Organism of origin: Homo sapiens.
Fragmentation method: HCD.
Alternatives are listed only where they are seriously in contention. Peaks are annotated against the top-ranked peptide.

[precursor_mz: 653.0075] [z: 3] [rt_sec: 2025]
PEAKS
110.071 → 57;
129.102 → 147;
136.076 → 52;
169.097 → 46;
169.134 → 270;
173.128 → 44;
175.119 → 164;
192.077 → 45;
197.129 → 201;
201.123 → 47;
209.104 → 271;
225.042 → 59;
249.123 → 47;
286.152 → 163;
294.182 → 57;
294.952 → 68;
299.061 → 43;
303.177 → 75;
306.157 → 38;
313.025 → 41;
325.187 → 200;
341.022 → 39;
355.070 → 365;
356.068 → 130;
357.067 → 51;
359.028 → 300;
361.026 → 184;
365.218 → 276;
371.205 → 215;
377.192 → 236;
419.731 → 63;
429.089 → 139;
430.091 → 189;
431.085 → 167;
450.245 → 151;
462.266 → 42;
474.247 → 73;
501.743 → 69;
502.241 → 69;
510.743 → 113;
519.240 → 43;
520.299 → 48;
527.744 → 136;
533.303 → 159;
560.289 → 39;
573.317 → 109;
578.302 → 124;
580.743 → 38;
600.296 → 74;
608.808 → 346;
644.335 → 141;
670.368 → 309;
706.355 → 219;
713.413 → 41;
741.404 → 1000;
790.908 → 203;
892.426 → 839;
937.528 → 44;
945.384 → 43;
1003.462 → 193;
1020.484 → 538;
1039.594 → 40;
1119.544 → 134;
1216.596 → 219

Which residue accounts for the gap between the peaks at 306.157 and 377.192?
Spacing 71.035 -> alanine (A), residue mass 71.037.

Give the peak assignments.
175.119 -> y1 | 303.177 -> y2 | 450.245 -> y3 | 578.302 -> y4 | 706.355 -> y5 | 892.426 -> y7 | 1020.484 -> y8 | 510.743 -> y8(2+) | 1119.544 -> y9 | 560.289 -> y9(2+) | 1216.596 -> y10 | 608.808 -> y10(2+) | 644.335 -> y11(2+) | 790.908 -> y14(2+) | 209.104 -> b2 | 306.157 -> b3 | 377.192 -> b4 | 474.247 -> b5 | 286.152 -> b6(2+) | 670.368 -> b7 | 741.404 -> b8 | 371.205 -> b8(2+) | 419.731 -> b9(2+) | 937.528 -> b10 | 533.303 -> b11(2+) | 1003.462 -> y8-NH3 | 502.241 -> y8-NH3(2+) | 600.296 -> y10-NH3(2+) | 713.413 -> a8 | 169.097 -> int PA | 169.134 -> int PV-CO | 197.129 -> int PV | 294.182 -> int PPV | 325.187 -> int PVQ | 365.218 -> int APPV | 110.071 -> H immonium

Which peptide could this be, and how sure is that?
AHPAPPVAPVQGQ(deam)QQFQR [fairly high, 90%] / AHPAPPVAPVQGQQ(deam)QFQR [very low, 10%]
Too few site-determining ions to place the modification firmly.